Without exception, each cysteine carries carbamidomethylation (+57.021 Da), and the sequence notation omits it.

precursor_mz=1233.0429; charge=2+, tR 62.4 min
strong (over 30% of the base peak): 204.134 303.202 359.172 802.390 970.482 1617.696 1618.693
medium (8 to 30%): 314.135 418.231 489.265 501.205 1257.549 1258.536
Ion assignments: y2 = 204.134, y3 = 303.202, PTD internal = 314.135, y4 = 418.231, y5 = 489.265, b5-H2O = 501.205, y8 = 802.390, y10 = 970.482, y13 = 1257.549, y16 = 1617.696, y16 isotope = 1618.693
Leading candidate: EAGFNSEITCVDGDPAPTDADVGK
Match confidence: 90%
Next best: none close
Modifications: only the fixed ones
Formula: C102H157N27O42S
Calculated mass: 2464.0700 Da
Precursor mass error: +0.5 ppm
Share of listed intensity explained: 89%
Stretches of unproven order: E1-I8, T9-V11, D12-D14, P15-A16, P17-D19, G23-K24

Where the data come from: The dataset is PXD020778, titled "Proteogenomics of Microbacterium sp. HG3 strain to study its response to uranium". The sample under study is from Microbacterium sp. The study examines the proteome of Microbacterium sp. HG3 exposed to 10 µM uranyl nitrate compared with unexposed control cultures. Samples were taken 30 min, 4 h and 24 h after exposure, and spectra were searched against a protein database derived from the strain's complete genome. Recorded for this sample: strain: HG3. Digestion: trypsin. The instrument used was Q Exactive HF.